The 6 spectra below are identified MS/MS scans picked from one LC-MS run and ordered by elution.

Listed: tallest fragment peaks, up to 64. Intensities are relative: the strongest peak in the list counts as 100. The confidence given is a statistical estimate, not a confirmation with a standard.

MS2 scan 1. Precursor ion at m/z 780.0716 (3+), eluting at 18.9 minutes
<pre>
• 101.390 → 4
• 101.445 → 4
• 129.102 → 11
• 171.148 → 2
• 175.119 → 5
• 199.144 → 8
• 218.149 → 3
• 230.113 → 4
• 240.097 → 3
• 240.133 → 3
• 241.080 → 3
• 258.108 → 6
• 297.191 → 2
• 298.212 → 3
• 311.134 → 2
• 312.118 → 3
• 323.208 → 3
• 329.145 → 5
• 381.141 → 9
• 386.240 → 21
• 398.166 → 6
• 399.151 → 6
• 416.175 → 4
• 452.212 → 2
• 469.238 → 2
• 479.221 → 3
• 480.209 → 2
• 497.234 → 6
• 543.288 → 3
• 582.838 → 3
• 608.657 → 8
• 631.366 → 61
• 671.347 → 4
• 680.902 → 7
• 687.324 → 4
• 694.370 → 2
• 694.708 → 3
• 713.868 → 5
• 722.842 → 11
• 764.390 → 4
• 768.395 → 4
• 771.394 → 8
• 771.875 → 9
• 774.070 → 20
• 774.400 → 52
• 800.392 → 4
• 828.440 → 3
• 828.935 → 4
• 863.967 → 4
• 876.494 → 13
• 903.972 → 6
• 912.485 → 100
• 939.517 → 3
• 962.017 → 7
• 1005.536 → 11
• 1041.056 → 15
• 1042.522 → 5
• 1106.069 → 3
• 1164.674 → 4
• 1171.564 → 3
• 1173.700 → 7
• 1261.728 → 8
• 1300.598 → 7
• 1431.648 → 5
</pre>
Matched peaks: 175.12: y1+ +R; 713.87: y11++; 764.39: y12++ +T; 828.44: y13++ +K; 863.97: y14++ +A; 962.02: y16++ +VP; 1005.54: y17++ +S; 1041.06: y18++ +A; 694.37: y18+++; 258.11: b2+ +QE; 329.15: b3+ +A; 416.18: b4+ +S; 912.49: b9+; 903.97: y15-NH3++; 240.10: b2-H2O+; 241.08: b2-NH3+; 311.13: b3-H2O+; 312.12: b3-NH3+; 398.17: b4-H2O+; 399.15: b4-NH3+; 497.23: b5-H2O+; 230.11: a2+; 774.07: parent-H2O+++; 774.40: parent-NH3+++; 297.19: int. PAK; 694.71: y18+++ M+1; 828.94: y13++ M+1
Leading candidate: QEASVPAKTPEELQQEELRR, probability 90%
Chemical formula: C98H164N30O36
Monoisotopic mass: 2337.1925 Da
Error: +0.2 ppm
Share of listed intensity explained: 53%
Backbone bonds with an ion: 8 of 19
Species: Akkermansia muciniphila
Probable second peptide in the scan: VVVPPKGAAPSAVPAAK/2 at m/z 779.97, with 199.14: b2+; 218.15: y2+; 298.21: b3+; 386.24: y4+; 1164.67: y13+; 1173.70: b13+; 1261.73: y14+

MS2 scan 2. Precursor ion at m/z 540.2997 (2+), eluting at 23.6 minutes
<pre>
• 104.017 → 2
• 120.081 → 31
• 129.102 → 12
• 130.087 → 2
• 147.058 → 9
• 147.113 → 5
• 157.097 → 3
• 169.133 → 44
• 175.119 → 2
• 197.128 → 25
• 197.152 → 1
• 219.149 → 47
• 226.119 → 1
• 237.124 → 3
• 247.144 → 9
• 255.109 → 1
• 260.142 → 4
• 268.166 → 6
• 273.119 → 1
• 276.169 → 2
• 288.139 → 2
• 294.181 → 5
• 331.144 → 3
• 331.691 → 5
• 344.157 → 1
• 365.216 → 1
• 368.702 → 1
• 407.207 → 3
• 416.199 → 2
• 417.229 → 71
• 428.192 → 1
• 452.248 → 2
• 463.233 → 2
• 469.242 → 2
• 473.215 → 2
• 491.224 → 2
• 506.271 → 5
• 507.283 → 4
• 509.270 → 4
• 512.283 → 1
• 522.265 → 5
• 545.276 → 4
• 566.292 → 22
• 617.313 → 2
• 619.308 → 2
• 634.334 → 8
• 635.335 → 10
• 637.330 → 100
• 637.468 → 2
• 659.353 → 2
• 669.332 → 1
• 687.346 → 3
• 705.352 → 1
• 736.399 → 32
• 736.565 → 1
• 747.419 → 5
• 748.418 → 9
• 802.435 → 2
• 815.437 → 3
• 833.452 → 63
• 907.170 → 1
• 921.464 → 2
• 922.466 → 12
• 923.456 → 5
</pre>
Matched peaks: 147.11: y1+ +K; 294.18: y2+ +F; 365.22: y3+ +A; 452.25: y4+ +S; 509.27: y5+ +G; 566.29: y6+ +G; 637.33: y7+ +A; 736.40: y8+ +V; 368.70: y8++; 833.45: y9+ +P; 417.23: y9++; 247.14: b2+ +FV; 129.10: y1-H2O+; 130.09: y1-NH3+; 276.17: y2-H2O+; 815.44: y9-H2O+; 219.15: a2+; 169.13: int. VP-CO; 197.13: int. VP; 268.17: int. PVA; 273.12: int. AGGS; 469.24: int. PVAGGS; 120.08: imm F
Leading candidate: FVPVAGGSAFK, probability 99%
Chemical formula: C52H78N12O13
Monoisotopic mass: 1078.5811 Da
Error: +3.4 ppm
Share of listed intensity explained: 78%
Backbone bonds with an ion: 9 of 10
Species: Akkermansia muciniphila

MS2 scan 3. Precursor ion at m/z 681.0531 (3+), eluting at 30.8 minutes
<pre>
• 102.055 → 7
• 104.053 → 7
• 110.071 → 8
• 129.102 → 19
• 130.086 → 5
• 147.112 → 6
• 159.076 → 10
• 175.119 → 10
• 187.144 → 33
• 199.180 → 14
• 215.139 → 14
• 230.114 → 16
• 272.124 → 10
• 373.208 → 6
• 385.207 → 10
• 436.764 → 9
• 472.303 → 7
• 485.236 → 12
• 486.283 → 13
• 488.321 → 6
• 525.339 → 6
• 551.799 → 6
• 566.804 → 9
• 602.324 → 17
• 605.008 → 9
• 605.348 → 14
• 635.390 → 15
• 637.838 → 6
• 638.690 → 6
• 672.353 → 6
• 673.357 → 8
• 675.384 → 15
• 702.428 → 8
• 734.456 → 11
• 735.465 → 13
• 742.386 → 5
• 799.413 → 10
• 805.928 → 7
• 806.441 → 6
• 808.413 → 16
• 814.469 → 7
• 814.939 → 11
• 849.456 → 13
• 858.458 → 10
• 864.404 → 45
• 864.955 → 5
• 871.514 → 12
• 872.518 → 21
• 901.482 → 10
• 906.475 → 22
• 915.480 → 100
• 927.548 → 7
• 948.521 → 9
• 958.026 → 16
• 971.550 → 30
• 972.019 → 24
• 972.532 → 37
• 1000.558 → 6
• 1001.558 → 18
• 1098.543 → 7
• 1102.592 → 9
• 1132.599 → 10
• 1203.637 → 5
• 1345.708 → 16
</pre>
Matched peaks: 147.11: y1+ +K; 702.43: y6+; 472.30: y8++ +LK; 871.51: y15++; 385.21: b7++; 1098.54: b10+ +AEE; 129.10: y1-H2O+; 130.09: y1-NH3+; 806.44: y14-NH3++; 675.38: parent-NH3+++; 102.06: imm E
Leading candidate: LDALRAEAEELKNRLTAK, probability 90%
Chemical formula: C87H153N27O29
Monoisotopic mass: 2040.1328 Da
Error: +2.3 ppm
Share of listed intensity explained: 12%
Backbone bonds with an ion: 5 of 17
Species: Akkermansia muciniphila
Probable second peptide in the scan: SAAMEHVFSIIR/2 at m/z 680.86, with 159.08: b2+; 175.12: y1+; 230.11: b3+; 488.32: y4+; 635.39: y5+; 734.46: y6+; 1000.56: y8+

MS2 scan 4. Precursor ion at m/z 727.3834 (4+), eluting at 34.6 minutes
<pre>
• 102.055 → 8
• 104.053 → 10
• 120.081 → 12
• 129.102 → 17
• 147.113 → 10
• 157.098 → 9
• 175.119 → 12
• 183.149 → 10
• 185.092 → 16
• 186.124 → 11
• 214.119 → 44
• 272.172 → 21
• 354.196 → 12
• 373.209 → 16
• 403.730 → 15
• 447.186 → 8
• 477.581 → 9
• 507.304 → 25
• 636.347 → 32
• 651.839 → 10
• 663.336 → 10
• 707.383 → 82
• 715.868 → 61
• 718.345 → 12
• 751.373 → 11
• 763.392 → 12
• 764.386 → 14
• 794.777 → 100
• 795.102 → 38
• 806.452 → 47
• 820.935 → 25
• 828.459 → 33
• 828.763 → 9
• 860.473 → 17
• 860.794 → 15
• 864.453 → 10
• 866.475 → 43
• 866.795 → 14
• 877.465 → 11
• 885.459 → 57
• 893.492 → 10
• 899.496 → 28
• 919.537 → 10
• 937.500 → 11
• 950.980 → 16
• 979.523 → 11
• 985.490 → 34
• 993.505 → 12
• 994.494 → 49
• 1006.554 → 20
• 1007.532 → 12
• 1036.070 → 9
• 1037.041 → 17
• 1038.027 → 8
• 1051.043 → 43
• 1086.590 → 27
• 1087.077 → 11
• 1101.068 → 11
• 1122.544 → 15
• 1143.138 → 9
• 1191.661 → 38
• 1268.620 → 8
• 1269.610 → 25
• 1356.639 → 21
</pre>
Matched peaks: 175.12: y1+ +R; 507.30: y4+ +GFK; 636.35: y5+ +E; 707.38: y6+ +A; 354.20: y6++; 806.45: y7+ +V; 403.73: y7++; 919.54: y8+ +L; 651.84: b11++; 715.87: b12++ +Q; 477.58: b12+++; 820.94: b14++ +PI; 885.46: b15++ +E; 950.98: b16++ +M; 994.49: b17++ +S; 663.34: b17+++; 1051.04: b18++ +L; 985.49: b17-H2O++; 102.06: imm E; 104.05: imm M; 120.08: imm F
Leading candidate: DGRFFLQRPGQQPIEMSLVAEGFKR, probability 99%
Chemical formula: C130H204N38O36S
Monoisotopic mass: 2905.5021 Da
Error: +0.8 ppm
Share of listed intensity explained: 42%
Backbone bonds with an ion: 11 of 24
Species: Akkermansia muciniphila

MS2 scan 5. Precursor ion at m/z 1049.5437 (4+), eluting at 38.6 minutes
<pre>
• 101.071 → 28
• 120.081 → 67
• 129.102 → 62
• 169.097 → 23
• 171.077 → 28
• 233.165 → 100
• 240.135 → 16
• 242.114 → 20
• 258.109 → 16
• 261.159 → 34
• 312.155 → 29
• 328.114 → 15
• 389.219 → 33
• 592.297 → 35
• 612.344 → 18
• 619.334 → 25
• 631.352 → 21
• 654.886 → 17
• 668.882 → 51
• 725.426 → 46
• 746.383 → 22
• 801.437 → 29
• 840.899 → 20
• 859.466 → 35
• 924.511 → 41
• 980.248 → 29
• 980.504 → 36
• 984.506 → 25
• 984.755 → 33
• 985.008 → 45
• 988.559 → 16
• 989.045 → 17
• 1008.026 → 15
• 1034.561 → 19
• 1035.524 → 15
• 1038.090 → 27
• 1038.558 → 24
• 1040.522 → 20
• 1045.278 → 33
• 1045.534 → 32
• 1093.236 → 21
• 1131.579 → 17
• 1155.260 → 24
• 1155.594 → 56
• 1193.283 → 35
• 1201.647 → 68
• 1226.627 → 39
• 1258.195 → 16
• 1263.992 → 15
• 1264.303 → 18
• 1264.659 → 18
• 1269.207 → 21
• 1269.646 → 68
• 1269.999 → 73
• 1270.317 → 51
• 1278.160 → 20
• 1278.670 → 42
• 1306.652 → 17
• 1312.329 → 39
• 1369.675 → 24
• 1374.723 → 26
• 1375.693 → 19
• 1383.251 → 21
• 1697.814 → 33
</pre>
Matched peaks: 924.51: y16++; 988.56: y17++ +K; 1038.09: y18++ +V; 1201.65: y21++ +PDD; 801.44: y21+++; 1258.20: y22++ +L; 1093.24: y29+++; 1131.58: y30+++ +D; 1155.26: y31+++ +A; 1226.63: y33+++ +TL; 1269.65: y34+++ +E; 1312.33: y35+++ +Q; 984.51: y35++++; 261.16: b2+ +FI; 389.22: b3+ +Q; 840.90: b15++; 129.10: y1-H2O+; 233.17: a2+; 1045.28: parent-NH3++++; 328.11: int. PDD; 101.07: imm Q; 120.08: imm F; 984.76: y35++++ M+1; 985.01: y35++++ M+2; 1045.53: parent-NH3++++ M+1; 1155.59: y31+++ M+1
Leading candidate: FIQETLADFRESGADLPDDVKPEYAEIEAQLSLKTKK, probability 90%
Chemical formula: C187H296N46O63
Monoisotopic mass: 4194.1372 Da
Error: +2.0 ppm
Share of listed intensity explained: 49%
Backbone bonds with an ion: 11 of 36
Species: Akkermansia muciniphila

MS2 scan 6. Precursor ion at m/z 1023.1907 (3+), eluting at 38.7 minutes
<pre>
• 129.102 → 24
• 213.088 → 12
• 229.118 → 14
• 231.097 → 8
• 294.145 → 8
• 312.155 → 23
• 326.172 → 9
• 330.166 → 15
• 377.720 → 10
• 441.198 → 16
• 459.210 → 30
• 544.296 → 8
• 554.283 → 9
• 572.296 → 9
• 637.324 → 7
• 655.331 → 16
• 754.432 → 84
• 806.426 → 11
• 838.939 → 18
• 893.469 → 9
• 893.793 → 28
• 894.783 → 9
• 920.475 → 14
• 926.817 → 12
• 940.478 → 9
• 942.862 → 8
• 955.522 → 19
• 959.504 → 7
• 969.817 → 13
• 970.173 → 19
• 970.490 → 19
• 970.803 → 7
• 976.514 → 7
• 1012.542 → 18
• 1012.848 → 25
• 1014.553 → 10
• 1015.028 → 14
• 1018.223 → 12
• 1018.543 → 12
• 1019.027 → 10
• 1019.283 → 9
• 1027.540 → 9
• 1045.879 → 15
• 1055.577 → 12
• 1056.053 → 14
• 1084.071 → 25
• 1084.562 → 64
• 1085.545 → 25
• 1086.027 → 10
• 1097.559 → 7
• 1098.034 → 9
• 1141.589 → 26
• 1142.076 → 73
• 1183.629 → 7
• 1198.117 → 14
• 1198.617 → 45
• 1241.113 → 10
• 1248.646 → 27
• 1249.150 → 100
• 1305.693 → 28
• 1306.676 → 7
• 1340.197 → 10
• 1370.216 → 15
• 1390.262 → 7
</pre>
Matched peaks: 754.43: y6+; 377.72: y6++; 976.51: y18++; 1084.07: y21++ +GGT; 1198.12: y23++ +LD; 1248.65: y24++ +T; 231.10: b2+ +ET; 330.17: b3+ +V; 459.21: b4+ +E; 572.30: b5+ +I; 213.09: b2-H2O+; 312.16: b3-H2O+; 441.20: b4-H2O+; 554.28: b5-H2O+; 655.33: b6-H2O+; 544.30: a5+
Leading candidate: ETVEITLDGGTLSAEEILAAQGDPRTQPR, probability 90%
Chemical formula: C129H215N37O49
Monoisotopic mass: 3066.5469 Da
Error: +1.1 ppm
Share of listed intensity explained: 27%
Backbone bonds with an ion: 8 of 28
Species: Akkermansia muciniphila

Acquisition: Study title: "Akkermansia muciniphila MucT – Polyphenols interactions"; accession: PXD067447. This one is from Akkermansia muciniphila ATCC BAA-835. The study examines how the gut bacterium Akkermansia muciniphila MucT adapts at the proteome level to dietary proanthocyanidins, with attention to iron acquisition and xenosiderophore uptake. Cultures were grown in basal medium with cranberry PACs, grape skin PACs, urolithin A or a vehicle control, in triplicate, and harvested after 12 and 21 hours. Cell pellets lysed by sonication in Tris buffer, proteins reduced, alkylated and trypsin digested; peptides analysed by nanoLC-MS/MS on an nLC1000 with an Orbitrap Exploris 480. Sample details: strain: MucT (ATCC BAA-835); material: cells; medium: basal medium; treatment: vehicle control; time: 21 h. Protein digestion was performed with trypsin. Instrument: Orbitrap Exploris 480; fragmentation: HCD.